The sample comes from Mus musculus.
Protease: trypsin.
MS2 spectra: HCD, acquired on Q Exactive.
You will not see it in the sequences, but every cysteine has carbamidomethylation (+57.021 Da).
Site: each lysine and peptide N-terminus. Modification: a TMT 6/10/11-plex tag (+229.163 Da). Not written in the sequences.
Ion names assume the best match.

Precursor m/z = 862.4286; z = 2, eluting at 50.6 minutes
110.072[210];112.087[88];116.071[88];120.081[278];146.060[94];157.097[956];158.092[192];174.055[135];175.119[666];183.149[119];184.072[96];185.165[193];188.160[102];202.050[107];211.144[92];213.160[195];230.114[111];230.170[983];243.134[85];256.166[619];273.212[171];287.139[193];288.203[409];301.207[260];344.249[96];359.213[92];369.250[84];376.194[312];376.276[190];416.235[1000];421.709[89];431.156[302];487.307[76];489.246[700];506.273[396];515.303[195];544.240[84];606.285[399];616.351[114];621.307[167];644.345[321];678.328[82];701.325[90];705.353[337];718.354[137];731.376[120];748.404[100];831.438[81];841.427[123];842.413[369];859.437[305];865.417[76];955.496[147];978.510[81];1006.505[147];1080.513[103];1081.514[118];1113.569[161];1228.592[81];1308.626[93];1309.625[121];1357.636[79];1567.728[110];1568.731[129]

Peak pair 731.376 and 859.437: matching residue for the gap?
Between the peaks lies a gap of 128.061, matching glutamine (Q), for which the residue mass is 128.059.

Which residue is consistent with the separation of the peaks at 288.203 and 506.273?
Taking the difference yields 218.070, in agreement with tryptophan (W) with dioxidation, residue mass 218.069.

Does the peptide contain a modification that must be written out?
Yes, the peptide is modified: dioxidation on W10.

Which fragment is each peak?
- 112.087: imm. R-NH3
- 120.081: imm. F
- 158.092: y1-NH3
- 175.119: y1
- 230.170: whole tag
- 273.212: a1
- 288.203: y2
- 301.207: b1
- 416.235: b2
- 431.156: internal PDW[+31.9898]
- 487.307: a3
- 489.246: y3-NH3
- 506.273: y3
- 515.303: b3
- 544.240: internal PDW[+31.9898]I
- 616.351: a4
- 644.345: b4
- 701.325: y5-NH3
- 718.354: y5
- 731.376: b5
- 831.438: a6
- 841.427: b6-H2O
- 842.413: b6-NH3
- 859.437: b6
- 865.417: y6
- 978.510: a7
- 1006.505: b7
- 1080.513: y8
- 1081.514: y8 isotope
- 1308.626: y10
- 1309.625: y10 isotope

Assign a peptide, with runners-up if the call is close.
ADVESQFPDW[+31.9898]IR
Match confidence: strong, 90%

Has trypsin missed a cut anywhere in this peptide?
None present.

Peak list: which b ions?
b1, b2, b3, b4, b5, b6 and b7.